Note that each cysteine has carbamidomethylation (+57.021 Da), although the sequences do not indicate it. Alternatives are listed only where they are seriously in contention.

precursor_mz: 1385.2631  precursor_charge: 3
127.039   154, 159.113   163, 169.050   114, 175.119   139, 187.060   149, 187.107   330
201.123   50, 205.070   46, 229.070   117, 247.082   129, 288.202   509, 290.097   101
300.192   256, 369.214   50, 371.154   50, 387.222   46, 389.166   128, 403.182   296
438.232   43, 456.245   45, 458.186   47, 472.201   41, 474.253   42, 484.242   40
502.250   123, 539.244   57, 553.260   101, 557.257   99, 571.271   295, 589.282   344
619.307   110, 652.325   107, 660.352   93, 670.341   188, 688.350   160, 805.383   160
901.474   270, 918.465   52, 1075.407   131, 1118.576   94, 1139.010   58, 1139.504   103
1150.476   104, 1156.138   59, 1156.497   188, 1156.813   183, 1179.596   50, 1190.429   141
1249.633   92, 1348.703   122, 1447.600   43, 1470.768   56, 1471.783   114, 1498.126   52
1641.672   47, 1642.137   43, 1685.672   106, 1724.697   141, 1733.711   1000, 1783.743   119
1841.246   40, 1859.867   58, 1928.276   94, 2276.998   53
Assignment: SVLSSDVPSGTETEEEDDGMNDMNHEVMSLIWSEDLR
Estimated confidence: 99%
PTMs: none; Molecular formula: C170H265N45O70S3; Mass error: -1.1 ppm; Share of listed intensity explained: 64%; From protein: Anaphase-promoting complex subunit 1 (ANAPC1, Q9H1A4); Position in protein: 997-1033; Observed mass: 4152.767 Da
Peak labels:
y30^2	1733.711
y2	288.202
b6	589.282
b2	187.107
int. LSSD	403.182
b6-18	571.271
b3	300.192
b7-18	670.341
a2	159.113
b7	688.350
y6	805.383
y30-18^2	1724.697
y1	175.119
int. SSDV	389.166
y11	1348.703
y5	619.307
y19^2 M+1	1139.504
int. SSD	290.097
y9	1118.576
a7	660.352
y10	1249.633
y19^2	1139.010
y15	1859.867
y19	2276.998
y25^2	1498.126
y7	918.465
b4-18	369.214
int. LS	201.123
y28^2	1641.672
b4	387.222
b5-18	456.245
y24^2	1447.600
b5	474.253
int. PSGTE	472.201

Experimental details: Organism(s): Homo sapiens. Protein cleavage by trypsin. Ions fragmented via HCD.